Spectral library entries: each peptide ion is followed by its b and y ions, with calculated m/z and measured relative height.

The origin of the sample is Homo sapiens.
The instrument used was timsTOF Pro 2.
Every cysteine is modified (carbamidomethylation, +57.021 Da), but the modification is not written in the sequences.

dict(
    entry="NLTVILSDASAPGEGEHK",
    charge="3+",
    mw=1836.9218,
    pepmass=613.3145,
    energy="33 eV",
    ms2=[
    (753.353, 100, "y7"),
    (412.698, 56, "y8²⁺"),
    (592.763, 54, "y12²⁺"),
    (656.300, 53, "y6"),
    (911.422, 52, "y9"),
    (649.305, 48, "y13²⁺"),
    (541.334, 45, "b5"),
    (755.381, 45, "y15²⁺"),
    (805.905, 43, "y16²⁺"),
    (377.180, 39, "y7²⁺"),
    (470.236, 38, "y4"),
    (428.250, 37, "b4"),
    (284.172, 35, "y2"),
    (705.847, 32, "y14²⁺"),
    (846.415, 30, "b17²⁺"),
    (824.390, 29, "y8"),
    (982.459, 25, "y10"),
    (228.134, 24, "b2"),
    (599.278, 21, "y5"),
    (456.215, 20, "y9²⁺"),
    (1184.518, 19, "y12"),
    (654.419, 16, "b6"),
    (856.477, 14, "b8"),
    (1297.602, 14, "y13"),
    (329.182, 11, "b3"),
    (927.515, 9, "b9"),
    (1097.486, 7, "y11"),
    (741.451, 2, "b7")
]
)

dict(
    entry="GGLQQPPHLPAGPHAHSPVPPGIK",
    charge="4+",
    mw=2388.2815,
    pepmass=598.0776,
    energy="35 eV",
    ms2=[
    (511.324, 100, "y5"),
    (317.218, 58, "y3"),
    (466.272, 54, "y9²⁺"),
    (570.320, 45, "y11²⁺"),
    (939.990, 44, "b19²⁺"),
    (794.477, 40, "y8"),
    (356.193, 39, "b4"),
    (731.402, 37, "y15²⁺"),
    (953.526, 36, "y19²⁺"),
    (501.790, 36, "y10²⁺"),
    (610.392, 35, "y6"),
    (905.000, 35, "y18²⁺"),
    (414.271, 35, "y4"),
    (1065.553, 32, "b22²⁺"),
    (1139.632, 32, "y11"),
    (1017.555, 28, "y20²⁺"),
    (928.500, 27, "b9"),
    (707.445, 25, "y7"),
    (1002.573, 22, "y10"),
    (931.536, 20, "y9"),
    (484.251, 20, "b5"),
    (787.944, 14, "y16²⁺"),
    (1461.796, 9, "y15"),
    (228.134, 6, "b3")
]
)

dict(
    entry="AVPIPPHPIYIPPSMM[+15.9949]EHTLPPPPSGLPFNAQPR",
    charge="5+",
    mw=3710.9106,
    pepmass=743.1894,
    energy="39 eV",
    ms2=[
    (829.432, 100, "y7"),
    (272.172, 99, "y2"),
    (640.841, 94, "y12²⁺"),
    (732.379, 94, "y6"),
    (543.311, 91, "b10²⁺"),
    (1385.708, 83, "b26²⁺"),
    (712.414, 79, "b7"),
    (415.219, 78, "y7²⁺"),
    (737.894, 71, "y14²⁺"),
    (585.310, 68, "y5"),
    (1119.576, 64, "b20²⁺"),
    (689.367, 60, "y13²⁺"),
    (400.230, 58, "y3"),
    (922.551, 52, "b9"),
    (999.537, 52, "y9"),
    (1377.727, 51, "y13"),
    (1183.622, 48, "y11"),
    (471.267, 42, "y4"),
    (268.166, 16, "b3")
]
)

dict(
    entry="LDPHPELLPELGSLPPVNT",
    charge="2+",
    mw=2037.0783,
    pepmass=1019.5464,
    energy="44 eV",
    ms2=[
    (640.366, 100, "y6"),
    (527.282, 87, "y5"),
    (784.420, 63, "y8"),
    (897.504, 54, "y9"),
    (430.230, 53, "y4"),
    (463.230, 47, "b4"),
    (915.493, 47, "b8"),
    (1012.546, 40, "b9"),
    (1511.810, 39, "b14"),
    (1398.726, 22, "b13")
]
)

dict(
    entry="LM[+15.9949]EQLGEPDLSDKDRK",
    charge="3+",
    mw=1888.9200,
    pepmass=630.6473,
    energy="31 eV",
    ms2=[
    (815.408, 100, "y14²⁺"),
    (631.312, 86, "b5"),
    (518.228, 73, "b4"),
    (686.857, 58, "y12²⁺"),
    (537.283, 56, "y9²⁺"),
    (750.886, 53, "y13²⁺"),
    (661.363, 49, "y5"),
    (431.243, 47, "y7²⁺"),
    (794.364, 47, "b14²⁺"),
    (888.925, 44, "y15²⁺"),
    (630.315, 40, "y11²⁺"),
    (688.333, 40, "b6"),
    (976.506, 40, "y8"),
    (261.127, 39, "b2"),
    (488.757, 34, "y8²⁺"),
    (390.169, 32, "b3"),
    (861.479, 20, "y7"),
    (748.395, 19, "y6"),
    (1073.559, 16, "y9"),
    (546.336, 14, "y4"),
    (817.376, 14, "b7"),
    (1372.707, 12, "y12"),
    (1029.456, 10, "b9")
]
)

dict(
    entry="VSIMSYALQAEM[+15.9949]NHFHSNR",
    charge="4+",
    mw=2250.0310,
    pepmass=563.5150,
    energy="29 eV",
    ms2=[
    (529.733, 100, "y8²⁺"),
    (629.773, 85, "y10²⁺"),
    (518.264, 80, "b5"),
    (785.863, 80, "y13²⁺"),
    (376.194, 78, "y3"),
    (660.321, 55, "y5"),
    (594.254, 52, "y9²⁺"),
    (513.253, 43, "y4"),
    (693.802, 40, "y11²⁺"),
    (911.423, 17, "y7")
]
)